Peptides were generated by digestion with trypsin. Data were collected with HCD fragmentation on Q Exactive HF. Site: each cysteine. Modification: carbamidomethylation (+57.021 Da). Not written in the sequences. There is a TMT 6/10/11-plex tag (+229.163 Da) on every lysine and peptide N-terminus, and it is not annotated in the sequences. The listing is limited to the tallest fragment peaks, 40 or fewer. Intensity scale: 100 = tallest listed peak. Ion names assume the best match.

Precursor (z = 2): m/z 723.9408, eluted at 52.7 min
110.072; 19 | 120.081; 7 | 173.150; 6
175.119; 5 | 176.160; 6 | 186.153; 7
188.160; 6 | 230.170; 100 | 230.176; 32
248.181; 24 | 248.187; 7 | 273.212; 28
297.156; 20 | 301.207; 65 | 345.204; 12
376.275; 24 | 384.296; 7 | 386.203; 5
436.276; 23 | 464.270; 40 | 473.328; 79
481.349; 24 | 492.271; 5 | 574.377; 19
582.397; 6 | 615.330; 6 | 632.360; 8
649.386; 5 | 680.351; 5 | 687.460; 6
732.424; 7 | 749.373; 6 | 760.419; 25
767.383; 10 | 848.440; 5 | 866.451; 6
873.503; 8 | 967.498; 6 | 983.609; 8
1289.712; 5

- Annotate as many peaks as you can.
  {"230.170": "whole tag", "473.328": "y2", "301.207": "b1", "464.270": "b2", "273.212": "a1", "760.419": "b5", "376.275": "y1", "436.276": "a2", "297.156": "internal PAQ", "574.377": "y3", "632.360": "b4", "983.609": "y7", "873.503": "b6", "732.424": "a5", "687.460": "y4"}

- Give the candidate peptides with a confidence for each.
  {"AYPAQITPK": "near certain, 99%"}

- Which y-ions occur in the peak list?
  y1, y2, y3, y4 and y7.

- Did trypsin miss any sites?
  Zero missed sites.

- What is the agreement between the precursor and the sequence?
  Theoretical m/z = 723.9397, thus error = +1.6 ppm.